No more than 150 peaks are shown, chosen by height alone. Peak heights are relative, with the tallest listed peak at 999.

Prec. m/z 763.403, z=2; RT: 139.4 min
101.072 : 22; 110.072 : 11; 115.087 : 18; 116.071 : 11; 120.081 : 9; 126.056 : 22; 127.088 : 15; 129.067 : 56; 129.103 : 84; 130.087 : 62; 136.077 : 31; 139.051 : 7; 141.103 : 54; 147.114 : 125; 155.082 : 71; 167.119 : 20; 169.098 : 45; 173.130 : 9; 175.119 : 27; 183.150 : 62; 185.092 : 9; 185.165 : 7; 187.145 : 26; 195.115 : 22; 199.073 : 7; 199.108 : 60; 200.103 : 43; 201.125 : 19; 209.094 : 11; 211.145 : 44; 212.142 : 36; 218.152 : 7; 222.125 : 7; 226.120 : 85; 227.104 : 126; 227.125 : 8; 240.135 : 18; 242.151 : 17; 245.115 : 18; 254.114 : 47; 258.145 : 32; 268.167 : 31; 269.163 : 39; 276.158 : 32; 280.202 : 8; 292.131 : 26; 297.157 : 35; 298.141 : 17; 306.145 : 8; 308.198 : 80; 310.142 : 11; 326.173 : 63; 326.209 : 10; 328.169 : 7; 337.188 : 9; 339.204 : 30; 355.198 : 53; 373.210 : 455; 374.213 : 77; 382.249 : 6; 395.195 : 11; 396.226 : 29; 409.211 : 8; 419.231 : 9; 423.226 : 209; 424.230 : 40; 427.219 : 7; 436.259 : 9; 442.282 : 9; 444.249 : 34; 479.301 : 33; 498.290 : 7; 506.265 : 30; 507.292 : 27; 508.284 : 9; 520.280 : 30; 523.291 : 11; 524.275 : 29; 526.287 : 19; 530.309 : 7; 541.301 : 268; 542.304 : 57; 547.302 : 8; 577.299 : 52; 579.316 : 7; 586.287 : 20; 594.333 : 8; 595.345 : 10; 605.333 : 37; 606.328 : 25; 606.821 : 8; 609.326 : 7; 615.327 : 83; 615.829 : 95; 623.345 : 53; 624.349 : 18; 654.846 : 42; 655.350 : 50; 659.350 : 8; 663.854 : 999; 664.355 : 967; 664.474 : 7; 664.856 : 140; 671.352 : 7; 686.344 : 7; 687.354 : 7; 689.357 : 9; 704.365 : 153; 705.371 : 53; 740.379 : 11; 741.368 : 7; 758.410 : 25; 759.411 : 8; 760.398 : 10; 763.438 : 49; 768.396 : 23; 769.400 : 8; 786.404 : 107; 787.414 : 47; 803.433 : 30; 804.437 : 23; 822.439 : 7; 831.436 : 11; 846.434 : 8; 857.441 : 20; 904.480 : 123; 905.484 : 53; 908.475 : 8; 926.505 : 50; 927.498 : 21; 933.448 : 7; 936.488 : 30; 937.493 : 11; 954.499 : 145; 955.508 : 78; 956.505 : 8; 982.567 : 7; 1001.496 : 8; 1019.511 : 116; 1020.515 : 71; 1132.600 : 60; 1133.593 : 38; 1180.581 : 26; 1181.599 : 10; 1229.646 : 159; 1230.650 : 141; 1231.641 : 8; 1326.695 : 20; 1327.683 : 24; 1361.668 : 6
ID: AGAPPLDTVYPAPEK (99%)
PTMs: none; Formula: C70H108N16O22; Explained intensity: 80%; Measured neutral mass: 1524.791 Da; Stretches of unproven order: A1-G2
Labelled peaks: a2 at 101.072 | b2 at 129.067 | y1-H2O at 129.103 | y1-NH3 at 130.087 | imm. Y at 136.077 | int. AP-CO at 141.103 | y1 at 147.114 | int. PP-CO at 167.119 | int. AP at 169.098 | int. TV-CO at 173.130 | int. PL-CO at 183.150 | int. PP at 195.115 | int. PE-CO at 199.108 | b3 at 200.103 | int. TV at 201.125 | int. PE-H2O at 209.094 | int. PL at 211.145 | int. GAP at 226.120 | int. PE at 227.104 | int. GAP isotope at 227.125 | y2-H2O at 258.145 | a4 at 269.163 | y2 at 276.158 | b4 at 297.157 | int. APE at 298.141 | int. PPL at 308.198 | int. PLD at 326.173 | y3-H2O at 355.198 | y3 at 373.210 | y3 isotope at 374.213 | int. PAPE at 395.195 | int. PPLD at 423.226 | int. PPLD isotope at 424.230 | y4-NH3 at 427.219 | y4 at 444.249 | a6 at 479.301 | b6 at 507.292 | y5-H2O at 523.291 | y5-NH3 at 524.275 | int. PLDTV at 526.287 | y5 at 541.301 | y5 isotope at 542.304 | y11-H2O^2 at 606.328 | y11^2 at 615.327 | y11^2 isotope at 615.829 | int. PPLDTV at 623.345 | int. PPLDTV isotope at 624.349 | y12-H2O^2 at 654.846 | y12-H2O^2 isotope at 655.350 | y12^2 at 663.854 | y12^2 isotope at 664.355 | y12^2 2nd isotope at 664.856 | int. PLDTVY at 689.357 | y6 at 704.365 | y6 isotope at 705.371 | y7-NH3 at 786.404 | y7-NH3 isotope at 787.414 | y7 at 803.433 | y7 isotope at 804.437 | b9 at 822.439 | y8 at 904.480 | y8 isotope at 905.484 | y9-H2O at 1001.496 | y9 at 1019.511 | y9 isotope at 1020.515 | y10 at 1132.600 | y11 at 1229.646 | y11 isotope at 1230.650 | y12 at 1326.695 | b14-H2O at 1361.668

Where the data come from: Sample: Homo sapiens. The sample: material: cell line. Tandem mass spectra were obtained by HCD.